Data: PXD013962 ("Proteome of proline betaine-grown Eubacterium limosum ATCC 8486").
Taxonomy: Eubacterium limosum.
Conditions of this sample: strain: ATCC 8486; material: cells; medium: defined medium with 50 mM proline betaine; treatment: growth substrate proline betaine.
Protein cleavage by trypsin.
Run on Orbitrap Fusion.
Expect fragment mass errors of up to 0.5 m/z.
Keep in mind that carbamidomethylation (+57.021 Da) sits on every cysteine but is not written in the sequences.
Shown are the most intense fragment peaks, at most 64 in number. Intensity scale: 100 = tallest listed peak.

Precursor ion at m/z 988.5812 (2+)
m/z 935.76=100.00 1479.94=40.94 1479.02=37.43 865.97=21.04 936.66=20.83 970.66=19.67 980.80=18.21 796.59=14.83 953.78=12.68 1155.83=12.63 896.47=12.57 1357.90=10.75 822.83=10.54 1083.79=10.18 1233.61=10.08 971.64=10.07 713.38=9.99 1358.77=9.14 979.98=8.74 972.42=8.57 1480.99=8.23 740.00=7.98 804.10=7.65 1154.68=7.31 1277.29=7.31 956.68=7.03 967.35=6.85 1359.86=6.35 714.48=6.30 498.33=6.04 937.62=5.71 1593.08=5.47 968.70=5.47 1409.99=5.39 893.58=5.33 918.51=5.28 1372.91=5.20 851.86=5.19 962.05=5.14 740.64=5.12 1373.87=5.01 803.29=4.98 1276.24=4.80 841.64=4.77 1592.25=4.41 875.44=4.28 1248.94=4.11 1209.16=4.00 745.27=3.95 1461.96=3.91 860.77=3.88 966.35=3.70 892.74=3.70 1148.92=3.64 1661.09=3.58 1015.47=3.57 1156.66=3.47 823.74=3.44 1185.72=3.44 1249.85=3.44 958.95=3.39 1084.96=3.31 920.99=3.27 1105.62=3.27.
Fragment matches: 1479.94 = y14 isotope | 1479.02 = y14 | 970.66 = y9 | 796.59 = y15²⁺ | 953.78 = y9-NH3 | 896.47 = y17²⁺ | 1083.79 = y10 | 971.64 = y9 isotope | 713.38 = y7 | 979.98 = precursor-H2O²⁺ | 740.00 = y14²⁺ | 1154.68 = y11 | 498.33 = b5 | 893.58 = b9 | 841.64 = y8 | 1592.25 = y15 | 875.44 = b9-H2O | 1461.96 = y14-NH3 | 860.77 = y16²⁺ | 1084.96 = y10 isotope
Proposed peptides: {"NAAQLPNIAIEKPVSILGK": 0.99}
PTMs: none
Formula: C89H154N24O26
Bond coverage: 9 of 18
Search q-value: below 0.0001
From protein: Type III pantothenate kinase (coaX, A0AAC9QTH8)
Residues: 164-182
Species: Eubacterium limosum
Measured neutral mass: 1975.148 Da
Order taken from the database: N1-A2, P6-I8, P13-K19